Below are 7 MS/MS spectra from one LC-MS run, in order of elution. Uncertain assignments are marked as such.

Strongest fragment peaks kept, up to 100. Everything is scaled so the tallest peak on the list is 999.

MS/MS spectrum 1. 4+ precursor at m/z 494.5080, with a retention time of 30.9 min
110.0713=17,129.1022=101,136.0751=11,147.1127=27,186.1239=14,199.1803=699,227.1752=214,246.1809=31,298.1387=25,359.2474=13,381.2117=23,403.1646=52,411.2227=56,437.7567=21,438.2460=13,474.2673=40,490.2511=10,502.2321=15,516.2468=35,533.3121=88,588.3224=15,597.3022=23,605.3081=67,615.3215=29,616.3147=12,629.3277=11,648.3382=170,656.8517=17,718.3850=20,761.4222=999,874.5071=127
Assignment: GKDAYQHLTDKIMDAIR
How sure: strong, 90%
Ion assignments:
474.2673: y4
605.3081: y5 +M
718.3850: y6 +I
588.3224: y10 2+
656.8517: y11 2+ +H
438.2460: y11 3+
597.3022: y15 3+
186.1239: b2 +GK
648.3382: y11-NH3 2+
490.2511: p-NH3 4+
110.0713: H immonium
136.0751: Y immonium

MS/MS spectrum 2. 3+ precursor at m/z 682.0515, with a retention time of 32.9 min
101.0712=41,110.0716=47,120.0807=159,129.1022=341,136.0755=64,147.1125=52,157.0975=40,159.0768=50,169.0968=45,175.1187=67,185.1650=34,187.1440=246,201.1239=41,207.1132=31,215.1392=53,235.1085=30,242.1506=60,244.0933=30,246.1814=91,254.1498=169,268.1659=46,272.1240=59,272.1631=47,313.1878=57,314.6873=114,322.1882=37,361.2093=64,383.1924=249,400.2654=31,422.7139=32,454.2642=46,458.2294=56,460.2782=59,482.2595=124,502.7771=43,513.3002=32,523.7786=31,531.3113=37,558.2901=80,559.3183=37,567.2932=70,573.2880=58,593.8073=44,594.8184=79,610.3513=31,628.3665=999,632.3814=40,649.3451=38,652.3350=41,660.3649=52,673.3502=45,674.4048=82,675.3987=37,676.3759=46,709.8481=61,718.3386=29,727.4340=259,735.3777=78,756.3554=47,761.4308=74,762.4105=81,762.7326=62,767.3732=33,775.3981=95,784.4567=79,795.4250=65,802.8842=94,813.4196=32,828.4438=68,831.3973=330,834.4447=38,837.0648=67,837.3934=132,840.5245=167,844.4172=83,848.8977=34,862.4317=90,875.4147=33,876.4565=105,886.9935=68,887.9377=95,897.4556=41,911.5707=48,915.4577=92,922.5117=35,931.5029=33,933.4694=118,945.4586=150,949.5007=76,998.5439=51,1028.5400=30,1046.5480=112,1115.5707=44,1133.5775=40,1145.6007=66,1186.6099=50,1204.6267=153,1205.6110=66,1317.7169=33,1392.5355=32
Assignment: ASLPSKTVFDSALVPAVDVK
How sure: very strong, 99%
Ion assignments:
147.1125: y1 +K
246.1814: y2 +V
361.2093: y3 +D
460.2782: y4 +V
531.3113: y5 +A
628.3665: y6 +P
314.6873: y6 2+
727.4340: y7 +V
840.5245: y8 +L
911.5707: y9 +A
886.9935: y17 2+
159.0768: b2 +AS
272.1631: b3 +L
784.4567: b8
1046.5480: b10 +FD
523.7786: b10 2+
1133.5775: b11 +S
567.2932: b11 2+
1204.6267: b12 +A
1317.7169: b13 +L
949.5007: b19 2+
129.1022: y1-H2O
513.3002: y5-H2O
610.3513: y6-H2O
254.1498: b3-H2O
1028.5400: b10-H2O
1115.5707: b11-H2O
558.2901: b11-H2O 2+
1186.6099: b12-H2O
593.8073: b12-H2O 2+
676.3759: p-NH3 3+
169.0968: PA internal
201.1239: SL internal
268.1659: VPA internal
313.1878: PSK internal
383.1924: PAVD internal
482.2595: PAVDV internal
120.0807: F immonium

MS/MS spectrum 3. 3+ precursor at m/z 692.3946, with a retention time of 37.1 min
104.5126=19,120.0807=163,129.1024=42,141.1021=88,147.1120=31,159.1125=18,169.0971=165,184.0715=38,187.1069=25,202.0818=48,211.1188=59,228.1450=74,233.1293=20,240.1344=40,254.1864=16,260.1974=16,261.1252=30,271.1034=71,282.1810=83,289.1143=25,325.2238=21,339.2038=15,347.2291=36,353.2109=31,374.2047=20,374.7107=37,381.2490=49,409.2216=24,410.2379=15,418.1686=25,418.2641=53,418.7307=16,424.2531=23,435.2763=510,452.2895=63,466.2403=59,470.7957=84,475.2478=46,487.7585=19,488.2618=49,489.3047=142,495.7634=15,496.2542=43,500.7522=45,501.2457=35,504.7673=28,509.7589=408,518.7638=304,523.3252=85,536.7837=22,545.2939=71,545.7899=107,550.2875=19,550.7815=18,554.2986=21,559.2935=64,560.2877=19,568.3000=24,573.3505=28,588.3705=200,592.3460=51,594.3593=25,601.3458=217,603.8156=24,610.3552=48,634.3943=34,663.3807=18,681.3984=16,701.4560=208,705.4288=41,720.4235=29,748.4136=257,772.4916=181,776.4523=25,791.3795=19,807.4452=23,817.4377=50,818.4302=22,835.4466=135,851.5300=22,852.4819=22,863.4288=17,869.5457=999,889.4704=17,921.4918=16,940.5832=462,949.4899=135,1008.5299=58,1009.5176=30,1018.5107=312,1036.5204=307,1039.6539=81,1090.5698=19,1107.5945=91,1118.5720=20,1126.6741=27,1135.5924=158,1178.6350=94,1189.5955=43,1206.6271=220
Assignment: ARPYLFSNSVAPAIVAASIK
How sure: very strong, 99%
Ion assignments:
147.1120: y1 +K
260.1974: y2 +I
347.2291: y3 +S
418.2641: y4 +A
489.3047: y5 +A
588.3705: y6 +V
701.4560: y7 +I
772.4916: y8 +A
869.5457: y9 +P
435.2763: y9 2+
940.5832: y10 +A
470.7957: y10 2+
1039.6539: y11 +V
1126.6741: y12 +S
228.1450: b2 +AR
488.2618: b4 +PY
601.3458: b5 +L
748.4136: b6 +F
374.7107: b6 2+
835.4466: b7 +S
949.4899: b8 +N
475.2478: b8 2+
1036.5204: b9 +S
518.7638: b9 2+
1135.5924: b10 +V
568.3000: b10 2+
1206.6271: b11 +A
603.8156: b11 2+
129.1024: y1-H2O
851.5300: y9-H2O
211.1188: b2-NH3
817.4377: b7-H2O
409.2216: b7-H2O 2+
466.2403: b8-H2O 2+
1018.5107: b9-H2O
509.7589: b9-H2O 2+
1118.5720: b10-NH3
559.2935: b10-H2O 2+
1189.5955: b11-NH3
573.3505: a5
720.4235: a6
921.4918: a8
1008.5299: a9
1107.5945: a10
1178.6350: a11
141.1021: AP-CO internal
159.1125: SV-CO internal
169.0971: AP internal
184.0715: SN-H2O internal
187.1069: SV internal
202.0818: SN internal
233.1293: PY-CO internal
240.1344: APA internal
261.1252: PY internal
271.1034: SNS-H2O internal
282.1810: PAI internal
289.1143: SNS internal
339.2038: VAPA internal
374.2047: PYL internal
381.2490: PAIV internal
452.2895: PAIVA internal
523.3252: PAIVAA internal
120.0807: F immonium

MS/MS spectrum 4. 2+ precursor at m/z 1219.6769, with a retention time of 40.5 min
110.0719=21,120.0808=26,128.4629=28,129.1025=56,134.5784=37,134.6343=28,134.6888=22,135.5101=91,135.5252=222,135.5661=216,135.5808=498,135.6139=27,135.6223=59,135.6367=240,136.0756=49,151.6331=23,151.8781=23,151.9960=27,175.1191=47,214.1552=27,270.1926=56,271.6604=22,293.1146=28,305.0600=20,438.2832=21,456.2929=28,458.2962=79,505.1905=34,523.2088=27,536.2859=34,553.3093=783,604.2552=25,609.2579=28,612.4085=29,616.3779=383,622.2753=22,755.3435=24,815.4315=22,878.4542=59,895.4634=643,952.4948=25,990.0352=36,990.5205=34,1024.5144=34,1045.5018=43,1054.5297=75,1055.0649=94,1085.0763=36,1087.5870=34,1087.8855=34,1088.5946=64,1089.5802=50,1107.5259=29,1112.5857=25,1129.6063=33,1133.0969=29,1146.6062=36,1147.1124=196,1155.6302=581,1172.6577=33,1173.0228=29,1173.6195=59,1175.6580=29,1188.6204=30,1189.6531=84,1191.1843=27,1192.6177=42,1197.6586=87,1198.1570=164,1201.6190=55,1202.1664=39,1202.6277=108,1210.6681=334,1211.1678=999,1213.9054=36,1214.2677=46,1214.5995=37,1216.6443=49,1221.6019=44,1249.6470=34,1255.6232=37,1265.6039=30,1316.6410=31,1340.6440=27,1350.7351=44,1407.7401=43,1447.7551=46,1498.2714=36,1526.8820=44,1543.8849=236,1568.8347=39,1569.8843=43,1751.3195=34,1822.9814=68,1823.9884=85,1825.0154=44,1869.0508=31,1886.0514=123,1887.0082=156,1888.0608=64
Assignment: RIPADQVDQLLTPIFDREAIK
How sure: strong, 90%
Ion assignments:
616.3779: y5
1088.5946: y9
1189.6531: y10 +T
1543.8849: y13 +QLL
1886.0514: y16 +QVD
1085.0763: y19 2+ +PAD
270.1926: b2 +RI
438.2832: b4 +PA
553.3093: b5 +D
895.4634: b8 +QVD
1350.7351: b12
1822.9814: b16
990.0352: b17 2+ +R
1146.6062: b20 2+ +EAI
129.1025: y1-H2O
1526.8820: y13-NH3
1133.0969: y20-NH3 2+
536.2859: b5-NH3
1210.6681: p-H2O 2+
1211.1678: p-NH3 2+
120.0808: F immonium
1823.9884: b16 M+1

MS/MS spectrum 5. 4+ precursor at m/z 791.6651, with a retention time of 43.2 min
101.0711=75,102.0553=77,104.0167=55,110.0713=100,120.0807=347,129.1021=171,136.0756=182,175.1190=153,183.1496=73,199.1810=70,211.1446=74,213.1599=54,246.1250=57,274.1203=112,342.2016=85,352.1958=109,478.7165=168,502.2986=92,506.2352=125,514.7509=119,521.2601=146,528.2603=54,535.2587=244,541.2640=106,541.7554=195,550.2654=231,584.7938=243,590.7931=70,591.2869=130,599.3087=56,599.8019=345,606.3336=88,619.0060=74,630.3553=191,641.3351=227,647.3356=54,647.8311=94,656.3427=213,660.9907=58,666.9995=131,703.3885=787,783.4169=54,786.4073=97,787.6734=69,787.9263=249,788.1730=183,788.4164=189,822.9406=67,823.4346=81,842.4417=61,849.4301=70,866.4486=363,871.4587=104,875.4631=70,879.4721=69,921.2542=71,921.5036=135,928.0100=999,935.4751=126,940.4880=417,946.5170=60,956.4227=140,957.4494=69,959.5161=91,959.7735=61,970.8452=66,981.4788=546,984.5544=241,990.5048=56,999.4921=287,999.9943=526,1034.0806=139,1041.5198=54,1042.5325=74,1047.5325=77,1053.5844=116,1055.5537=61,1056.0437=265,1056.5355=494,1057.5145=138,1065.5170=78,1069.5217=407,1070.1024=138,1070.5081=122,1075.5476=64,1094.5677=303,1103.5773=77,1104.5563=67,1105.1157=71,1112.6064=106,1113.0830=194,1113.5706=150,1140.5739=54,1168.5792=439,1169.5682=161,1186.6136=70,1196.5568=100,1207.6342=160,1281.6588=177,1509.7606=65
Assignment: ETTGTRSEELKHILSGEEIIFYQDLVR
How sure: weak, 60%
Ion assignments:
175.1190: y1 +R
502.2986: y4 +DLV
630.3553: y5 +Q
940.4880: y7 +FY
999.4921: b18 2+
1056.0437: b19 2+ +I
1207.6342: y20-NH3 2+
1103.5773: b20-H2O 2+
102.0553: a1
101.0711: Q immonium
110.0713: H immonium
120.0807: F immonium
136.0756: Y immonium
999.9943: b18 2+ M+1
Probably mixed in: IRQDQPDCLVLIDYPGFNLR, charge 3, m/z 792.42; its peaks: y5 606.3336, b5 641.3351, y6 703.3885, y7 866.4486, b8 956.4227, y8 981.4788, y9 1094.5677, b10 1168.5792, b11 1281.6588

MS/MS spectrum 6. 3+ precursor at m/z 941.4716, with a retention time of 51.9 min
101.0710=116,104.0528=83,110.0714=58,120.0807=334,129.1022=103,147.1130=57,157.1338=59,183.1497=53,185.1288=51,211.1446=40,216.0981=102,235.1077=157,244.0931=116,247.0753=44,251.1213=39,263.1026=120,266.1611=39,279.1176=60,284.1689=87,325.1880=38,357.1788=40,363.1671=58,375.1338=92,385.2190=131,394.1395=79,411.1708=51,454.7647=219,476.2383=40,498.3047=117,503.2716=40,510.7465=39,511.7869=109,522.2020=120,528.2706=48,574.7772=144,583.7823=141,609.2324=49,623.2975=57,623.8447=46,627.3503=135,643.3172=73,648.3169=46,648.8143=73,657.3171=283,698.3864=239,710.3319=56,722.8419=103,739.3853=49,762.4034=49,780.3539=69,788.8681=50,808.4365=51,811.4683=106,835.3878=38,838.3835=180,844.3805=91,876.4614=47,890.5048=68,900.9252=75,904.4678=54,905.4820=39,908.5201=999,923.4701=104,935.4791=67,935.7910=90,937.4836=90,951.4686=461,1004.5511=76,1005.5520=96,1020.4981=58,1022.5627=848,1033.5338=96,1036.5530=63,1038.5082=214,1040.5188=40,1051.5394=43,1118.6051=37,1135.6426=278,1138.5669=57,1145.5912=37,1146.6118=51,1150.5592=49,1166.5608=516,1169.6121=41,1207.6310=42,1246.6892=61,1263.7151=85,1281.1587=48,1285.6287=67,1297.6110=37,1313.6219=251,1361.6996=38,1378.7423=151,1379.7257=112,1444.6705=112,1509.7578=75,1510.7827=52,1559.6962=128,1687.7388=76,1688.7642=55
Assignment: DFFGRSQLSQFMDQINPLAELTHK
How sure: very strong, 99%
Ion assignments:
147.1130: y1 +K
284.1689: y2 +H
385.2190: y3 +T
498.3047: y4 +L
627.3503: y5 +E
698.3864: y6 +A
811.4683: y7 +L
908.5201: y8 +P
454.7647: y8 2+
1022.5627: y9 +N
511.7869: y9 2+
1135.6426: y10 +I
1263.7151: y11 +Q
1378.7423: y12 +D
1509.7578: y13 +M
263.1026: b2 +DF
623.2975: b5 +FGR
710.3319: b6 +S
838.3835: b7 +Q
951.4686: b8 +L
476.2383: b8 2+
1038.5082: b9 +S
1166.5608: b10 +Q
583.7823: b10 2+
1313.6219: b11 +F
657.3171: b11 2+
1444.6705: b12 +M
722.8419: b12 2+
1559.6962: b13 +D
780.3539: b13 2+
1687.7388: b14 +Q
844.3805: b14 2+
900.9252: b15 2+ +I
129.1022: y1-H2O
266.1611: y2-H2O
890.5048: y8-H2O
1004.5511: y9-H2O
1005.5520: y9-NH3
503.2716: y9-NH3 2+
1246.6892: y11-NH3
623.8447: y11-NH3 2+
1361.6996: y12-NH3
1169.6121: y20-H2O 2+
1020.4981: b9-H2O
510.7465: b9-H2O 2+
574.7772: b10-H2O 2+
648.3169: b11-H2O 2+
648.8143: b11-NH3 2+
835.3878: b14-H2O 2+
235.1077: a2
923.4701: a8
1138.5669: a10
1285.6287: a11
935.4791: p-H2O 3+
935.7910: p-NH3 3+
157.1338: LA-CO internal
183.1497: PL-CO internal
185.1288: LA internal
211.1446: PL internal
216.0981: SQ internal
244.0931: DQ internal
247.0753: MD internal
251.1213: FM-CO internal
279.1176: FM internal
325.1880: INP internal
357.1788: DQI internal
363.1671: SQF internal
375.1338: MDQ internal
522.2020: QFMD internal
101.0710: Q immonium
104.0528: M immonium
110.0714: H immonium
120.0807: F immonium

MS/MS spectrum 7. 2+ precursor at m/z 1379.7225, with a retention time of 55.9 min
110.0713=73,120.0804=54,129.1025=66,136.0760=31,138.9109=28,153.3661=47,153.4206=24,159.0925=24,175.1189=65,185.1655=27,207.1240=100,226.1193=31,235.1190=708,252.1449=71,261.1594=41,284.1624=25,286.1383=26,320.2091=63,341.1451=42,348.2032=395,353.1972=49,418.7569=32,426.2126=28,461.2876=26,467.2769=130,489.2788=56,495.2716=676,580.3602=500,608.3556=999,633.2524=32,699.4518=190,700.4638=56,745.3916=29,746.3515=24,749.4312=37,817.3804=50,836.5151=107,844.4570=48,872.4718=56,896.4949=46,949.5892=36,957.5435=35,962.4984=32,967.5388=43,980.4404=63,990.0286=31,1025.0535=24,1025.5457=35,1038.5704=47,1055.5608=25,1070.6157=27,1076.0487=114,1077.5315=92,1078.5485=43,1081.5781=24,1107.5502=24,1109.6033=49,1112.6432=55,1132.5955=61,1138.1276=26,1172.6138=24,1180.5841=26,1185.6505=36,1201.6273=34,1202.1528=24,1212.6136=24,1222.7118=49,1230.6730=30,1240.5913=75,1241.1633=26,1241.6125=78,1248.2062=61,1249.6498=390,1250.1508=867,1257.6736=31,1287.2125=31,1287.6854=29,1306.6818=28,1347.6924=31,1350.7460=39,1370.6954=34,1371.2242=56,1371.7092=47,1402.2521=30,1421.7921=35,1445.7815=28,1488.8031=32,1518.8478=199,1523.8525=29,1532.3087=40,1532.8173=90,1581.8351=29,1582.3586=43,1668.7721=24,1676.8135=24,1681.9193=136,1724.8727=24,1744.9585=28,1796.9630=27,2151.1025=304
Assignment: FLPHIPQEDYPAGALAAAFFIASGVR
How sure: very strong, 99%
Ion assignments:
175.1189: y1 +R
489.2788: y5
749.4312: y7 +FI
896.4949: y8 +F
967.5388: y9 +A
1038.5704: y10 +A
1109.6033: y11 +A
1222.7118: y12 +L
1350.7460: y14 +GA
1421.7921: y15 +A
1518.8478: y16 +P
1681.9193: y17 +Y
1796.9630: y18 +D
2151.1025: y21 +PQE
1076.0487: y21 2+
1132.5955: y22 2+ +I
1249.6498: y24 2+ +PH
261.1594: b2 +FL
495.2716: b4 +PH
608.3556: b5 +I
962.4984: b8 +PQE
1077.5315: b9 +D
1240.5913: b10 +Y
467.2769: a4
580.3602: a5
1212.6136: a10
1370.6954: p-H2O 2+
1371.2242: p-NH3 2+
207.1240: PH-CO internal
226.1193: PQ internal
235.1190: PH internal
348.2032: LPH internal
461.2876: LPHI internal
633.2524: PQEDY internal
110.0713: H immonium
120.0804: F immonium
136.0760: Y immonium
1250.1508: y24 2+ M+1

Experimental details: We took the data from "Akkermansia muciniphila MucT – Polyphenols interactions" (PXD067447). The sample derives from Akkermansia muciniphila ATCC BAA-835. Digestion protease: trypsin. Setup: Orbitrap Exploris 480, HCD.